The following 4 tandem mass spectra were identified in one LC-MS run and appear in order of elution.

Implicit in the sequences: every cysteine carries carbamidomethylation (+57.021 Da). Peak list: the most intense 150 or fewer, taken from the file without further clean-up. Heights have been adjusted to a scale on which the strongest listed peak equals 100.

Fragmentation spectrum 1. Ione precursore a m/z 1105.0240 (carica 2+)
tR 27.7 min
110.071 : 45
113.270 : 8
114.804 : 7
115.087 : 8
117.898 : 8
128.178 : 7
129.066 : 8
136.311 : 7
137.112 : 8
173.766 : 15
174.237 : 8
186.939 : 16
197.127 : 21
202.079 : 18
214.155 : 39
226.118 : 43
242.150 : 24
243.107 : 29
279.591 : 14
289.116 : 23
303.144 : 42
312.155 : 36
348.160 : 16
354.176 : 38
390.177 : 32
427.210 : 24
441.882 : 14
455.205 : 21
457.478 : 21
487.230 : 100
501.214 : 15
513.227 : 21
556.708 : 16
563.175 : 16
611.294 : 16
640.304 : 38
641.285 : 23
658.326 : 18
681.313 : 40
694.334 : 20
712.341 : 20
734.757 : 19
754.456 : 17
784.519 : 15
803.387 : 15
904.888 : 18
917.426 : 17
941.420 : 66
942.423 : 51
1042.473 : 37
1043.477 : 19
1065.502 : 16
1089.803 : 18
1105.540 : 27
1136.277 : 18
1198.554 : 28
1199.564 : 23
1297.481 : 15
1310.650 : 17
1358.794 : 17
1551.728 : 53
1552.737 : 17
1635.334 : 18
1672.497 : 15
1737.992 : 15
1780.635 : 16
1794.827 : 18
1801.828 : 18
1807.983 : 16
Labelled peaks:
303.144  y2 +HF
390.177  y3 +S
487.230  y4 +P
681.313  y6 +GH
941.420  y8 +PY
1042.473  y9 +T
1198.554  y11 +GV
1551.728  y14 +PQQ
242.150  b2 +QL
658.326  b6
312.155  b3-NH3
513.227  b5-NH3
640.304  b6-H2O
641.285  b6-NH3
1801.828  b17-H2O
214.155  a2
226.118  int QP
243.107  int NQ
289.116  int SSN
354.176  int QPQ
455.205  int PYGH
110.071  immonium H
942.423  y8 isotope
1043.477  y9 isotope
1199.564  y11 isotope
1552.737  y14 isotope
Candidates, best first:
* QLSSNQPQQGVTPYGHPSHF (strong, 90%)

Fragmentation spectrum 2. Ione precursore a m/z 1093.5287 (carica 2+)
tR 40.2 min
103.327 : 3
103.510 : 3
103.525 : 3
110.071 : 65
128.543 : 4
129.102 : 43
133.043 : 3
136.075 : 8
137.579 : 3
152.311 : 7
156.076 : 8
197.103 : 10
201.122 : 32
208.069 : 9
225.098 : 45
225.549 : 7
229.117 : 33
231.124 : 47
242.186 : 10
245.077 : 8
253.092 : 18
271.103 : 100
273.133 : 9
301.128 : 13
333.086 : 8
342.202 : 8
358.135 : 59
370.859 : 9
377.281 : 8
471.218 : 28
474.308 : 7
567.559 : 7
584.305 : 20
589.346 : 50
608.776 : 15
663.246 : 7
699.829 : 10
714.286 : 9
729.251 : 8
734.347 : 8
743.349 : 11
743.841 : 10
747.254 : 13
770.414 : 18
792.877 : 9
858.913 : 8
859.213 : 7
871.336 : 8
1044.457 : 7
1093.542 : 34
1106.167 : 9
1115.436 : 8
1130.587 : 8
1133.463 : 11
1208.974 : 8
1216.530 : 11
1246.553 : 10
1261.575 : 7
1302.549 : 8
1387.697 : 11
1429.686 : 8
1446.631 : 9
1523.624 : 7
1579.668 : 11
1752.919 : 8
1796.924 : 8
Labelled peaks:
271.103  y2 +HD
358.135  y3 +S
471.218  y4 +L
584.305  y5 +I
229.117  b2 +DL
342.202  b3 +I
770.414  b6 +KHY
1216.530  b10
608.776  b10^2
253.092  y2-H2O
589.346  b5-H2O
699.829  b12-H2O^2
743.349  b13-H2O^2
743.841  b13-NH3^2
792.877  b14-H2O^2
201.122  a2
197.103  int SH-CO
225.098  int SH
242.186  int IK
273.133  int HY-CO
301.128  int HY
333.086  int CGD
110.071  immonium H
133.043  immonium C(cam)
136.075  immonium Y
Candidates, best first:
* DLIKHYNCGDLSSVILSHD (strong, 90%)

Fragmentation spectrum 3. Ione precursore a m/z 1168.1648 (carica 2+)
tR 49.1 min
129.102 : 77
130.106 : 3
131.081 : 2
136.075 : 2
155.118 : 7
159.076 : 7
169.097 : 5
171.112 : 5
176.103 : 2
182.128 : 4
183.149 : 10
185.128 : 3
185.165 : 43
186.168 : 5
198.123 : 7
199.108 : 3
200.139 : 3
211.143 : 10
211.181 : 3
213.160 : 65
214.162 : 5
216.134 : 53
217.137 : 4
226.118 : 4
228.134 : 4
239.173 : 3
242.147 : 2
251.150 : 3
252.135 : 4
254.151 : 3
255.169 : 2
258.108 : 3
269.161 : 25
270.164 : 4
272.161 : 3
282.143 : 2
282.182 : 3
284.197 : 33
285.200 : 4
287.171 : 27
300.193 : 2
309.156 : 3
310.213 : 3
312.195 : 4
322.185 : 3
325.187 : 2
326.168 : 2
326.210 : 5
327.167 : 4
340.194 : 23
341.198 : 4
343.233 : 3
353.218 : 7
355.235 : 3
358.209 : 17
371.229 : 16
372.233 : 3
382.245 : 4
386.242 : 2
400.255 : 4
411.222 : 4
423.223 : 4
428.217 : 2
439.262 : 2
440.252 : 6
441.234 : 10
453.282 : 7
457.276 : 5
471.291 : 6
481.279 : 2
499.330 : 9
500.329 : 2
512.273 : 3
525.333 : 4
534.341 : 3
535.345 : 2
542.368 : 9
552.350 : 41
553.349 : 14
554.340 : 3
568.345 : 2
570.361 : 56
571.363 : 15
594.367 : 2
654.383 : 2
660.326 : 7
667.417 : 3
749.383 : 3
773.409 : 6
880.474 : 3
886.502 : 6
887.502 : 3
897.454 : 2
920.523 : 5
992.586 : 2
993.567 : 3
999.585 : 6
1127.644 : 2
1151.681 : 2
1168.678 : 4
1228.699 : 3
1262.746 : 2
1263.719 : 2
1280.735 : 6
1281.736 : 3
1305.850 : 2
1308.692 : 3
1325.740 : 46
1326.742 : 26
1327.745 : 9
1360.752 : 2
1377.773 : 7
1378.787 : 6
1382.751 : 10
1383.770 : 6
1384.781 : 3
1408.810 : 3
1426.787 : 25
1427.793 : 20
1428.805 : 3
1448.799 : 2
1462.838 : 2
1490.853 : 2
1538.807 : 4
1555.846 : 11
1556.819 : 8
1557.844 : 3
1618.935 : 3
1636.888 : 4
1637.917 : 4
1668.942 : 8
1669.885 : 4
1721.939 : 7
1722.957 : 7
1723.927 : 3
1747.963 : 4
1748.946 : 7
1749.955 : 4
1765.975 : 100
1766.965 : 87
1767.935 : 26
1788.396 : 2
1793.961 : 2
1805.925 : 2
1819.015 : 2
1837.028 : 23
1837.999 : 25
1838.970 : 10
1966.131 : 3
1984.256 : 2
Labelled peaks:
660.326  y5
773.409  y6 +L
886.502  y7 +L
999.585  y8 +L
1127.644  y9 +Q
1228.699  y10 +T
1325.740  y11 +P
1426.787  y12 +T
1555.846  y13 +E
1668.942  y14 +L
1765.975  y15 +P
1837.028  y16 +A
213.160  b2 +VI
284.197  b3 +A
371.229  b4 +S
499.330  b5 +K
570.361  b6 +A
667.417  b7 +P
258.108  y2-H2O
1308.692  y11-NH3
654.383  y11-H2O^2
1538.807  y13-NH3
1747.963  y15-H2O
1748.946  y15-NH3
1819.015  y16-H2O
353.218  b4-H2O
552.350  b6-H2O
992.586  b10-H2O
993.567  b10-NH3
185.165  a2
343.233  a4
542.368  a6
131.081  int AS-CO
159.076  int AS
169.097  int AP
171.112  int TP-CO
183.149  int PL-CO
185.128  int IA
198.123  int SK-H2O
199.108  int TP
200.139  int KA
211.143  int PL
216.134  int SK
254.151  int IAS-H2O
269.161  int ASK-H2O
272.161  int IAS
282.182  int APL
287.171  int ASK
309.156  int PTQ-H2O
327.167  int PTQ
355.235  int QLL
358.209  int ASKA
400.255  int IASK
411.222  int APLE
428.217  int TPTQ
440.252  int PTQL
441.234  int PLET
186.168  a2 isotope
214.162  b2 isotope
217.137  int SK isotope
270.164  int ASK-H2O isotope
285.200  b3 isotope
372.233  b4 isotope
500.329  b5 isotope
553.349  b6-H2O isotope
571.363  b6 isotope
887.502  y7 isotope
1326.742  y11 isotope
1327.745  y11 2nd isotope
1427.793  y12 isotope
1428.805  y12 2nd isotope
1749.955  y15-NH3 isotope
1766.965  y15 isotope
Candidates, best first:
* VIASKAPLETPTQLLLRDIQE (very strong, 99%)

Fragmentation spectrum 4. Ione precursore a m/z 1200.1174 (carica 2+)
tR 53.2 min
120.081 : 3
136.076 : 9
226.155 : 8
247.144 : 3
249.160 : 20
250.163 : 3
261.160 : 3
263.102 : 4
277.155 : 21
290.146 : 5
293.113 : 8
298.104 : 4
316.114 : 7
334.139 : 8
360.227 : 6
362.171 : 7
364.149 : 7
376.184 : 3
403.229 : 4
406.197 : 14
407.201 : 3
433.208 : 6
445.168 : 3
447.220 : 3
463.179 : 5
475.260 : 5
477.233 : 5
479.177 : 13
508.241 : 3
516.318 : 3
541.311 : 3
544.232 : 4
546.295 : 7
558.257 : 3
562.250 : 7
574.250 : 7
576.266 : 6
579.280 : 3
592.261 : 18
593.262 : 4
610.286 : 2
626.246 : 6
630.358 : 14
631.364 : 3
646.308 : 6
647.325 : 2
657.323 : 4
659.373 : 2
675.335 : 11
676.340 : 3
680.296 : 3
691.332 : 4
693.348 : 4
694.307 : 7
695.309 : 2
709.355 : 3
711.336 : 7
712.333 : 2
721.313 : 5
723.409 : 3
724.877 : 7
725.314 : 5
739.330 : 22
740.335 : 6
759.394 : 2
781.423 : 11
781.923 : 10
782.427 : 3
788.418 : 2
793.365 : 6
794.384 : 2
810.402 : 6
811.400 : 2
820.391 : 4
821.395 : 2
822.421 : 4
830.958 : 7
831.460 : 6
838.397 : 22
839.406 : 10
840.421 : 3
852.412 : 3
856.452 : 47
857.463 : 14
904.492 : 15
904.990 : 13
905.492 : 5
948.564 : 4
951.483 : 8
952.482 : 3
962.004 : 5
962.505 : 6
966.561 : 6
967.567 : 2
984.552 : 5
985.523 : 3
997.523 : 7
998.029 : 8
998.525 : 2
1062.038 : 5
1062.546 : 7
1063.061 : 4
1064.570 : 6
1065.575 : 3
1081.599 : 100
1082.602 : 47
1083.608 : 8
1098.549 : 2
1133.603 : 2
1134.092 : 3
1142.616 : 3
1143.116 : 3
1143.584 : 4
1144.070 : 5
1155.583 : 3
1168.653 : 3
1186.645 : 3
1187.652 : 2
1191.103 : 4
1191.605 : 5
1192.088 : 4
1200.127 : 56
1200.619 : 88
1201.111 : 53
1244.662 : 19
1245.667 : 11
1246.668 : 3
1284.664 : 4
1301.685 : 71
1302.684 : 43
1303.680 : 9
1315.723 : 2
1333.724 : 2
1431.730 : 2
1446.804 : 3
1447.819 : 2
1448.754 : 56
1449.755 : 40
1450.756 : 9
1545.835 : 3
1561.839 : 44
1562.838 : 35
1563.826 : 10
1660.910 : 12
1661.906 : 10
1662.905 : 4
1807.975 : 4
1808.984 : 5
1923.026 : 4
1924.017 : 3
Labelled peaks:
290.146  y2 +RD
403.229  y3 +L
516.318  y4 +L
630.358  y5 +N
759.394  y6 +E
856.452  y7 +P
984.552  y8 +K
1081.599  y9 +P
1244.662  y10 +Y
1301.685  y11 +G
1448.754  y12 +F
724.877  y12^2
1561.839  y13 +L
781.423  y13^2
1660.910  y14 +V
830.958  y14^2
1807.975  y15 +F
904.492  y15^2
962.004  y16^2 +D
997.523  y17^2 +A
1062.038  y18^2 +E
1143.584  y19^2 +Y
277.155  b2 +LY
406.197  b3 +E
477.233  b4 +A
592.261  b5 +D
739.330  b6 +F
838.397  b7 +V
951.483  b8 +L
1098.549  b9 +F
1155.583  b10 +G
1133.603  b19^2
1064.570  y9-NH3
1284.664  y11-NH3
1431.730  y12-NH3
574.250  b5-H2O
721.313  b6-H2O
820.391  b7-H2O
249.160  a2
711.336  a6
810.402  a7
1191.103  precursor-H2O^2
226.155  int PK
247.144  int FV
261.160  int LF
263.102  int DF
293.113  int YE
298.104  int EAD-H2O
316.114  int EAD
334.139  int ADF
360.227  int FVL
362.171  int DFV
364.149  int YEA
433.208  int ADFV
463.179  int EADF
479.177  int YEAD
120.081  immonium F
136.076  immonium Y
250.163  a2 isotope
407.201  b3 isotope
593.262  b5 isotope
631.364  y5 isotope
740.335  b6 isotope
781.923  y13^2 isotope
782.427  y13^2 2nd isotope
811.400  a7 isotope
821.395  b7-H2O isotope
831.460  y14^2 isotope
839.406  b7 isotope
857.463  y7 isotope
904.990  y15^2 isotope
905.492  y15^2 2nd isotope
952.482  b8 isotope
962.505  y16^2 isotope
998.029  y17^2 isotope
998.525  y17^2 2nd isotope
1062.546  y18^2 isotope
1065.575  y9-NH3 isotope
1082.602  y9 isotope
1083.608  y9 2nd isotope
1191.605  precursor-H2O^2 isotope
1245.667  y10 isotope
1246.668  y10 2nd isotope
1302.684  y11 isotope
1303.680  y11 2nd isotope
1449.755  y12 isotope
1450.756  y12 2nd isotope
1562.838  y13 isotope
1661.906  y14 isotope
1662.905  y14 2nd isotope
1808.984  y15 isotope
Candidates, best first:
* LYEADFVLFGYPKPENLLRD (very strong, 99%)

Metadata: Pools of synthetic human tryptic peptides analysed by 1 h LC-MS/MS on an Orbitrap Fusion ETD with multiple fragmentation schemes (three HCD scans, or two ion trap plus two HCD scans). Sample details: run type: standard. MS/MS fragmentation: HCD. No biological sample was used; the peptides were synthesised.